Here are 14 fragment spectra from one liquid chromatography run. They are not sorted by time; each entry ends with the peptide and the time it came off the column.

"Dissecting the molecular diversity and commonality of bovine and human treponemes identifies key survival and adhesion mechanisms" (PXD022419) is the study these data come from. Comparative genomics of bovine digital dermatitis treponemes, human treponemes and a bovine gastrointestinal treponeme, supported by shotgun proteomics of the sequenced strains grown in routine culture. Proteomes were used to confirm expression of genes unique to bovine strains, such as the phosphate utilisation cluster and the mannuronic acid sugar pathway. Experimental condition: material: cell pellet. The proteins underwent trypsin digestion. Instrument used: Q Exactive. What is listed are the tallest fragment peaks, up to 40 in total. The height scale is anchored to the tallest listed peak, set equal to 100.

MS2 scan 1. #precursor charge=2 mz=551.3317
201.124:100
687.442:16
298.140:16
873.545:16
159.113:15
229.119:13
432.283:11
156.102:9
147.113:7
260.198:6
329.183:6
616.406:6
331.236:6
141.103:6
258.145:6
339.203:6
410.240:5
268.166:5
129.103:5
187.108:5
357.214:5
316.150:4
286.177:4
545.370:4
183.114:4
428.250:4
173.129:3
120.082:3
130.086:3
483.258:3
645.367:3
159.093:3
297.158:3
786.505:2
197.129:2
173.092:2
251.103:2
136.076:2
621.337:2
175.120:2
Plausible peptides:
  DISVAALTALK - very high, 99%
What each peak is:
129.103	y1-H2O
130.086	y1-NH3
147.113	y1
159.113	int(SV-CO)
173.092	int(TA)
187.108	int(SV)
201.124	a2
229.119	b2
258.145	int(SVA)
260.198	y2
268.166	int(ALT-H2O)
286.177	int(ALT)
298.140	b3-H2O
316.150	b3
329.183	int(SVAA)
331.236	y3
357.214	int(AALT)
432.283	y4
545.370	y5
616.406	y6
687.442	y7
786.505	y8
873.545	y9
RT (min): 61.9

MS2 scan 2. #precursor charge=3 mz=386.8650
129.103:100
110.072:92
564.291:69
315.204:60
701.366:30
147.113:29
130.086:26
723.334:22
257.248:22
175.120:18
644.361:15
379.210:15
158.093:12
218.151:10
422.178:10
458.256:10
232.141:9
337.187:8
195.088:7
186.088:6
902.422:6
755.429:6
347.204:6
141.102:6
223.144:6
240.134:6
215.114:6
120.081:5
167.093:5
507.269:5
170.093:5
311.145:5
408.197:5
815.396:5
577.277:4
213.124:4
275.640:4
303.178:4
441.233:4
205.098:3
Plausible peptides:
  KQSGGHGQFGR - very high, 99%
What each peak is:
110.072	imm H
120.081	imm F
158.093	y1-NH3
175.120	y1
215.114	y2-NH3
232.141	y2
240.134	b2-NH3
379.210	y3
408.197	y8++
507.269	y4
564.291	y5
815.396	y8
902.422	y9
RT (min): 13.9

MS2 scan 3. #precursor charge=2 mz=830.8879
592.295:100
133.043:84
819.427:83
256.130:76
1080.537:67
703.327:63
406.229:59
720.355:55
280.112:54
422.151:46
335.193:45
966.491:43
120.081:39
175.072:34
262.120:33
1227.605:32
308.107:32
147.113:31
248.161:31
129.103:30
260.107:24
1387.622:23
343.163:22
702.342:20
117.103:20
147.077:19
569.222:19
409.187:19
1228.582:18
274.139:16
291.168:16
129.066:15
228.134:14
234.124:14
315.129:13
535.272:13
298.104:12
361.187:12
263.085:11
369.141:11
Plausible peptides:
  SSVC(+57.02)FNFVQGEASTK - very high, 99%
What each peak is:
120.081	imm F
129.103	y1-H2O
133.043	imm C(cam)
147.077	a2
147.113	y1
175.072	b2
228.134	int(VQ)
234.124	int(FN-CO)
248.161	y2
256.130	b3-H2O
260.107	int(VC(+57.02))
262.120	int(FN)
274.139	b3
280.112	int(C(+57.02)F-CO)
308.107	int(C(+57.02)F)
315.129	int(QGE)
335.193	y3
361.187	int(NFV)
406.229	y4
409.187	int(FNF)
422.151	int(C(+57.02)FN)
535.272	y5
569.222	int(C(+57.02)FNF)
592.295	y6
702.342	y7-H2O
703.327	y7-NH3
720.355	y7
819.427	y8
966.491	y9
1080.537	y10
1227.605	y11
1387.622	y12
RT (min): 49.3

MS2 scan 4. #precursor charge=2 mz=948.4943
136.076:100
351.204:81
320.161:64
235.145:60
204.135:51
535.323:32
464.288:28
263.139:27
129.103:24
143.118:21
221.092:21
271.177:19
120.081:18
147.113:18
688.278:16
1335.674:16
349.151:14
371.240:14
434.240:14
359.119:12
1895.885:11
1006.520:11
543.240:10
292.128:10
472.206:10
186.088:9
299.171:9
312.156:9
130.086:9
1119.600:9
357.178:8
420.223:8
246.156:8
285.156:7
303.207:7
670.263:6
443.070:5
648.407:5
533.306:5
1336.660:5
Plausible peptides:
  VYGAGIDTLDNEIAIFGK - very high, 99%
What each peak is:
120.081	imm F
129.103	y1-H2O
130.086	y1-NH3
136.076	imm Y
147.113	y1
186.088	int(GAG)
204.135	y2
221.092	int(YG)
235.145	a2
263.139	b2
292.128	int(YGA)
299.171	int(GAGI)
320.161	b3
349.151	int(YGAG)
351.204	y3
357.178	int(NEI)
359.119	int(DNE)
464.288	y4
472.206	int(LDNE)
535.323	y5
648.407	y6
1006.520	y9
1119.600	y10
1335.674	y12
RT (min): 71.6

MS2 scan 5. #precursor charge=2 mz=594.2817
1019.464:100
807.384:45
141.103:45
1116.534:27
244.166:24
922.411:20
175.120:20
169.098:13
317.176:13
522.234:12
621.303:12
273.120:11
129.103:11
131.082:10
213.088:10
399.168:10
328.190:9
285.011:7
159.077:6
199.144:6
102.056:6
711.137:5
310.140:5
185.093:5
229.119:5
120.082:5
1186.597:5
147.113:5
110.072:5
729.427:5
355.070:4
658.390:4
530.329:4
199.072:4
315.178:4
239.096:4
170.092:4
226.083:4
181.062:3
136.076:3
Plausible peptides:
  APPDWVSMER - very high, 99%
What each peak is:
102.056	imm E
141.103	a2
169.098	b2
175.120	y1
185.093	int(PD-CO)
213.088	int(PD)
310.140	int(PPD)
399.168	int(PDW)
522.234	y4
621.303	y5
807.384	y6
922.411	y7
1019.464	y8
RT (min): 47.5

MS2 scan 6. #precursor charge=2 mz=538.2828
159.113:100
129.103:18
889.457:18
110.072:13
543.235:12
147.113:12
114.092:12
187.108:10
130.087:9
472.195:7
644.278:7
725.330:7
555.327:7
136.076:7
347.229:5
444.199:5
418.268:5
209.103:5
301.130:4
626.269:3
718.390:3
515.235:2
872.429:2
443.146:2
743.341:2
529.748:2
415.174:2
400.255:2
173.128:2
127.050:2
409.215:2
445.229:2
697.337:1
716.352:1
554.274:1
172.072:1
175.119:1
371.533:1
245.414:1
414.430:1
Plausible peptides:
  SVGNYHATVK - very high, 99%
What each peak is:
110.072	imm H
129.103	y1-H2O
130.087	y1-NH3
136.076	imm Y
147.113	y1
159.113	a2
172.072	int(GN)
187.108	b2
209.103	int(HA)
301.130	int(YH)
347.229	y3
400.255	y4-H2O
415.174	int(NYH)
418.268	y4
445.229	y8++
472.195	int(GNYH)
555.327	y5
718.390	y6
872.429	y8-NH3
889.457	y8
RT (min): 18.6

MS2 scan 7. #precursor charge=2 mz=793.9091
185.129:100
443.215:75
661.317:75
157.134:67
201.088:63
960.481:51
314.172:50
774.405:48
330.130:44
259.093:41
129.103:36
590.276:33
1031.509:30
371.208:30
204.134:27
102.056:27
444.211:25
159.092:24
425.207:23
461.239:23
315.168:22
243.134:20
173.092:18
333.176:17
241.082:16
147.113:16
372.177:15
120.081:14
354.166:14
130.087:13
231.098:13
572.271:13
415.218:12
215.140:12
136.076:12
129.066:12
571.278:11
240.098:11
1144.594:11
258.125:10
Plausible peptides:
  IAEELAWLAEQEGK - very high, 99%
What each peak is:
102.056	imm E
129.103	y1-H2O
130.087	y1-NH3
147.113	y1
157.134	a2
159.092	imm W
173.092	int(AE-CO)
185.129	b2
201.088	int(AE)
204.134	y2
215.140	int(EL-CO)
231.098	int(EE-CO)
241.082	int(EE-H2O)
243.134	int(EL)
258.125	int(AW)
259.093	int(EE)
314.172	b3
315.168	y3-H2O
330.130	int(AEE)
333.176	y3
354.166	int(EEL-H2O)
371.208	int(LAW)
372.177	int(EEL)
415.218	a4
425.207	b4-H2O
443.215	b4
444.211	y4-NH3
461.239	y4
572.271	y5-H2O
590.276	y5
661.317	y6
774.405	y7
960.481	y8
1031.509	y9
1144.594	y10
RT (min): 62.8

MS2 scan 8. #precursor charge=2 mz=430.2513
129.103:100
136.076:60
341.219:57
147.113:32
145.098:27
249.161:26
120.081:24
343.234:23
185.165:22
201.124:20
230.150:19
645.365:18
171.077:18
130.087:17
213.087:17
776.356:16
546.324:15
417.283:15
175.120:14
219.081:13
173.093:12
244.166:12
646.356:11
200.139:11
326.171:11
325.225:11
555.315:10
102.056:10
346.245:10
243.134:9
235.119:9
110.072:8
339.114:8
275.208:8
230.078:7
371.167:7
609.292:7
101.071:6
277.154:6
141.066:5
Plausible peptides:
  YIEIPPK - very high, 98%
What each peak is:
102.056	imm E
129.103	y1-H2O
130.087	y1-NH3
136.076	imm Y
147.113	y1
244.166	y2
249.161	a2
277.154	b2
341.219	y3
Likely also present: TKLPDVTANDLEAAKK [z=4] - b2 230.150, y2 275.208, b3 343.234, y3 346.245, y4 417.283, y5 546.324, b5 555.315
RT (min): 35.7

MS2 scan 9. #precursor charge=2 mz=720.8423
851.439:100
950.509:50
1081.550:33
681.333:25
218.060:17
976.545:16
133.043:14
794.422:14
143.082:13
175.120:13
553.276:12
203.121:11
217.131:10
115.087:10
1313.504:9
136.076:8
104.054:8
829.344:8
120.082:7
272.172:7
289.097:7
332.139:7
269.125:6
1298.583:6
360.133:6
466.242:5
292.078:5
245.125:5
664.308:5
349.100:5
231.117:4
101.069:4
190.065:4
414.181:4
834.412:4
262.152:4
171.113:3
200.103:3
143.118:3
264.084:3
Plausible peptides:
  AAGC(+57.02)MVGIQSGFSR - very high, 99%
What each peak is:
104.054	imm M
115.087	a2
120.082	imm F
133.043	imm C(cam)
143.082	b2
143.118	int(GI-CO)
171.113	int(GI)
175.120	y1
190.065	int(GC(+57.02)-CO)
200.103	b3
203.121	int(MV-CO)
218.060	int(GC(+57.02))
231.117	int(MV)
245.125	y2-NH3
262.152	y2
264.084	int(C(+57.02)M-CO)
289.097	int(AGC(+57.02))
292.078	int(C(+57.02)M)
332.139	a4
349.100	int(GC(+57.02)M)
360.133	b4
466.242	y4
553.276	y5
664.308	y6-NH3
681.333	y6
794.422	y7
834.412	y8-NH3
851.439	y8
950.509	y9
1081.550	y10
RT (min): 44.1

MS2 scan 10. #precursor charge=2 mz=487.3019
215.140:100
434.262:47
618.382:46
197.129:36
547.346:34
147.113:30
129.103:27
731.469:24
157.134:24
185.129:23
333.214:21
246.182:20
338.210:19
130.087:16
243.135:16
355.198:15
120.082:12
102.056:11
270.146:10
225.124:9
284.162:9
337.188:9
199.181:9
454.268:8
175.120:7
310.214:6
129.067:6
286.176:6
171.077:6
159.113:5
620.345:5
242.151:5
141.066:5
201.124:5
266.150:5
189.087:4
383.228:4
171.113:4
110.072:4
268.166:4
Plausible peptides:
  ELLAITSVK - very high, 99%
What each peak is:
102.056	a1
129.103	y1-H2O
130.087	y1-NH3
147.113	y1
157.134	int(LA-CO)
171.077	int(TS-H2O)
185.129	int(LA)
189.087	int(TS)
215.140	a2
225.124	b2-H2O
243.135	b2
246.182	y2
268.166	int(AIT-H2O)
286.176	int(AIT)
333.214	y3
338.210	b3-H2O
434.262	y4
547.346	y5
618.382	y6
731.469	y7
RT (min): 47.0

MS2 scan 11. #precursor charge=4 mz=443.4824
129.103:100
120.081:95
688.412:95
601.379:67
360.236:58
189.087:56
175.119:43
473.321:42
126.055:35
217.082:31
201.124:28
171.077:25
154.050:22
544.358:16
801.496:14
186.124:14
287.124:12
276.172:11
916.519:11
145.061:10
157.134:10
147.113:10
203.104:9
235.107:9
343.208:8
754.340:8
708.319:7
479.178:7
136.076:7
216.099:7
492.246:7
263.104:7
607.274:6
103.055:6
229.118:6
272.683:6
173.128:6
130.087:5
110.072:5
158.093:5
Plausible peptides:
  SEFKTDFDLSGAIGKR - very high, 99%
What each peak is:
120.081	imm F
145.061	int(SG)
158.093	y1-NH3
173.128	int(LS-CO)
175.119	y1
186.124	int(GK)
189.087	a2
201.124	int(LS)
216.099	int(SGA)
217.082	b2
229.118	int(DL)
235.107	int(DF-CO)
263.104	int(DF)
272.683	y5++
276.172	int(FK)
343.208	y3-NH3
360.236	y3
473.321	y4
479.178	int(TDFD)
492.246	b4
544.358	y5
601.379	y6
688.412	y7
708.319	b6
801.496	y8
916.519	y9
RT (min): 46.9

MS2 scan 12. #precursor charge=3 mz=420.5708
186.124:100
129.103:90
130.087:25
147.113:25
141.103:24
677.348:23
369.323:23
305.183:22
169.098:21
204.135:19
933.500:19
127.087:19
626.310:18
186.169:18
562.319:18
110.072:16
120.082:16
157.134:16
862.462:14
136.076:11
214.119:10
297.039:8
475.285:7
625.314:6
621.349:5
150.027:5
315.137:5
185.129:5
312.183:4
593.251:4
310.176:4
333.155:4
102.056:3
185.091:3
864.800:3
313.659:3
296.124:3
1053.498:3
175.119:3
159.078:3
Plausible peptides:
  NVLAGKDSGLTGK - very high, 99%
What each peak is:
129.103	y1-H2O
130.087	y1-NH3
147.113	y1
157.134	int(LA-CO)
159.078	int(TG)
185.129	int(LA)
186.124	a2
204.135	y2
214.119	b2
305.183	y3
310.176	b3-NH3
475.285	y5
562.319	y6
677.348	y7
862.462	y9
933.500	y10
RT (min): 26.3

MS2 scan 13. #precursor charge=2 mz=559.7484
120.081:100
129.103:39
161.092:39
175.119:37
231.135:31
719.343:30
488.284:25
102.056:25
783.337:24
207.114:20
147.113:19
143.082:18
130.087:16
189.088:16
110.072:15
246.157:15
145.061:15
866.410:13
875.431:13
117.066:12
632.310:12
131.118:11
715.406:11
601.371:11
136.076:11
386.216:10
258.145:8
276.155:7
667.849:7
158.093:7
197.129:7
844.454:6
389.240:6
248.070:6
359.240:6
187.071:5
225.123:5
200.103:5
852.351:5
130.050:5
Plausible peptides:
  TSFSC(+57.02)M(+15.99)LEK - very high, 99%
What each peak is:
102.056	imm E
120.081	imm F
129.103	y1-H2O
130.087	y1-NH3
147.113	y1
161.092	a2
189.088	b2
258.145	y2-H2O
276.155	y2
389.240	y3
632.310	y5-CH4SO
719.343	y6-CH4SO
783.337	y6
866.410	y7-CH4SO
Likely also present: SGEENIELAR [z=2] - b2 145.061, y1 175.119, y2 246.157, y3 359.240, y4 488.284, y5 601.371, y6 715.406, y7 844.454
RT (min): 31.9

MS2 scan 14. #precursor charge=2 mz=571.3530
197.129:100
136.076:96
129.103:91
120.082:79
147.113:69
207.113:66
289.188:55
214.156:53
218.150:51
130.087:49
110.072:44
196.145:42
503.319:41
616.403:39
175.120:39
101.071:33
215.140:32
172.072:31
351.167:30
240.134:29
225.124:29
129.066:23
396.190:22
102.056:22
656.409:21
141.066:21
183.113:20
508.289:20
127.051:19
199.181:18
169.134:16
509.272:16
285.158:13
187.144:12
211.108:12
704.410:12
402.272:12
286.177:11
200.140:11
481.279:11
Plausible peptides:
  QLGNIITIAAK - very high, 99%
What each peak is:
101.071	a1
129.103	y1-H2O
130.087	y1-NH3
147.113	y1
200.140	y2-H2O
214.156	a2
218.150	y2
225.124	b2-NH3
285.158	int(LGN)
286.177	int(TIA)
289.188	y3
396.190	b4-NH3
402.272	y4
503.319	y5
508.289	b5-H2O
509.272	b5-NH3
616.403	y6
RT (min): 49.7